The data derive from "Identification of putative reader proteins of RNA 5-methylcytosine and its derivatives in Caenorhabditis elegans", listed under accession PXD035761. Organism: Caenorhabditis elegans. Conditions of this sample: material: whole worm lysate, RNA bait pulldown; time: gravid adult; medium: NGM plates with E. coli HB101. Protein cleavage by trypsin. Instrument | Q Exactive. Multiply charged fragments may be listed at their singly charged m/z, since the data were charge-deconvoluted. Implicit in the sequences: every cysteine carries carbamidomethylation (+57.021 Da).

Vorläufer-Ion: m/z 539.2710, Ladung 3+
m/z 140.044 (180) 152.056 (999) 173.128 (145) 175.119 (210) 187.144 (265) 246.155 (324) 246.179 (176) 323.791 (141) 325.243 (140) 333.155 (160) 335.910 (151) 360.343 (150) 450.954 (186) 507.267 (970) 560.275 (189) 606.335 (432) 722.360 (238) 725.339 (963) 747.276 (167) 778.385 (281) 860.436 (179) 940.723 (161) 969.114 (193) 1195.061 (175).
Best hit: GGYHPVNIGDVFNAR
Probability correct: 90%
Close rivals: none
PTMs: none | Chemical formula: C72H106N22O21 | Calculated mass: 1614.7903 Da | Precursor error: +0.5 ppm | Intensity explained: 47% | Bonds covered: 6 of 14 | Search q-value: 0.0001 | Protein's organism: Caenorhabditis elegans
Matched peaks:
175.119: y1
246.155: y2
507.267: y4
606.335: y5
778.385: y7
725.339: b7
333.155: int FNA